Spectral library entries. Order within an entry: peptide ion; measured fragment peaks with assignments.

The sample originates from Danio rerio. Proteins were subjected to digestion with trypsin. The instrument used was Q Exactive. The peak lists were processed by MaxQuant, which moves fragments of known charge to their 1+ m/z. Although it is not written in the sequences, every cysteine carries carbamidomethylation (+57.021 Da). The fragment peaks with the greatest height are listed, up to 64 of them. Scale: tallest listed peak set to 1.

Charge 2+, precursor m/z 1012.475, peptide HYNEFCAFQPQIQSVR
1. [101.071] 0.01 (immonium Q)
2. [110.072] 0.40 (immonium H)
3. [120.081] 0.02 (immonium F)
4. [129.103] 0.01
5. [136.075] 0.05 (immonium Y)
6. [138.066] 0.03
7. [145.866] 0.01
8. [147.113] 0.01
9. [159.092] 0.01
10. [172.072] 0.02
11. [175.119] 0.08 (y1)
12. [226.120] 0.04 (int(QP))
13. [228.113] 0.03
14. [256.108] 0.01
15. [271.141] 0.04
16. [273.135] 0.35 (a2)
17. [274.188] 0.02 (y2)
18. [278.115] 0.02 (int(YN))
19. [300.147] 0.02
20. [301.130] 0.47 (b2)
21. [361.219] 0.05 (y3)
22. [370.209] 0.01 (int(QIQ))
23. [397.161] 0.17 (b3-H2O)
24. [407.157] 0.02 (int(YNE))
25. [415.172] 0.05 (b3)
26. [472.250] 0.01 (y4-NH3)
27. [489.278] 0.06 (y4)
28. [516.221] 0.02 (a4)
29. [544.216] 0.14 (b4)
30. [602.363] 0.03 (y5)
31. [663.290] 0.07 (a5)
32. [691.279] 0.09 (b5)
33. [730.423] 0.01 (y6)
34. [810.436] 0.02 (y7-NH3)
35. [827.472] 0.49 (y7)
36. [851.306] 0.04 (b6)
37. [922.350] 0.07 (b7)
38. [955.531] 0.14 (y8)
39. [994.947] 0.01
40. [995.465] 0.01
41. [1041.427] 0.02 (a8)
42. [1069.423] 0.09 (b8)
43. [1086.455] 0.02
44. [1102.599] 0.16 (y9)
45. [1158.950] 0.01
46. [1173.632] 0.17 (y10)
47. [1180.453] 0.02 (b9-NH3)
48. [1197.475] 0.17 (b9)
49. [1316.633] 0.01 (y11-NH3)
50. [1333.673] 0.12 (y11)
51. [1334.663] 0.13
52. [1480.747] 0.07 (y12)
53. [1481.734] 0.10
54. [1535.651] 0.01 (b12)
55. [1609.777] 0.05 (y13)
56. [1610.760] 0.06
57. [1706.800] 0.02 (y14-NH3)
58. [1723.819] 0.37 (y14)
59. [1886.872] 0.06 (y15)
60. [2006.927] 0.25
61. [2023.941] 1.00 (prec)
Certainty: very high

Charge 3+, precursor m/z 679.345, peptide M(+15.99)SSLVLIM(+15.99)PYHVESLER
1. [101.072] 0.06
2. [102.055] 0.08 (immonium E)
3. [110.072] 0.16 (immonium H)
4. [120.081] 0.31
5. [129.102] 0.18
6. [130.087] 0.07
7. [136.076] 0.24 (immonium Y)
8. [143.082] 0.07
9. [143.118] 0.16
10. [147.113] 0.15
11. [157.134] 0.05
12. [159.092] 0.06
13. [171.076] 0.10 (b2-CH4SO)
14. [171.113] 0.10
15. [173.129] 0.06 (int(SL-CO))
16. [175.119] 0.19 (y1)
17. [180.101] 0.10
18. [185.165] 0.12 (int(LV-CO))
19. [187.144] 0.09
20. [199.072] 0.07
21. [199.181] 0.09 (int(LI-CO))
22. [201.124] 0.10 (int(SL))
23. [207.080] 0.15 (a2)
24. [213.160] 0.17 (int(LV))
25. [216.098] 0.15
26. [217.064] 0.07 (b2-H2O)
27. [227.175] 0.06 (int(LI))
28. [233.166] 0.07
29. [235.074] 0.45 (b2)
30. [244.093] 0.20
31. [258.145] 0.07
32. [261.126] 0.05 (int(IM(+15.99)))
33. [270.145] 0.06
34. [300.193] 0.08 (int(SLV))
35. [304.096] 0.14 (b3-H2O)
36. [322.107] 0.09 (b3)
37. [326.244] 0.08 (int(LVL))
38. [374.215] 0.09
39. [417.181] 0.08 (b4-H2O)
40. [435.234] 0.06
41. [435.726] 0.06
42. [562.764] 0.06
43. [633.321] 0.09 (y5)
44. [687.313] 0.13
45. [719.886] 0.14
46. [732.389] 0.10 (y6)
47. [733.373] 0.14
48. [788.388] 0.19
49. [789.904] 0.08
50. [869.447] 0.17 (y7)
51. [926.449] 0.07
52. [1041.490] 0.13
53. [1129.564] 1.00 (y9)
54. [1188.503] 0.07
55. [1212.600] 0.33 (y10-CH4SO)
56. [1276.594] 0.37 (y10)
57. [1325.689] 0.06 (y11-CH4SO)
58. [1350.694] 0.10
59. [1389.688] 0.14 (y11)
60. [1502.770] 0.27 (y12)
61. [1537.831] 0.08 (y13-CH4SO)
62. [1601.829] 0.14 (y13)
63. [1679.857] 0.30
64. [1792.946] 0.13
Certainty: very high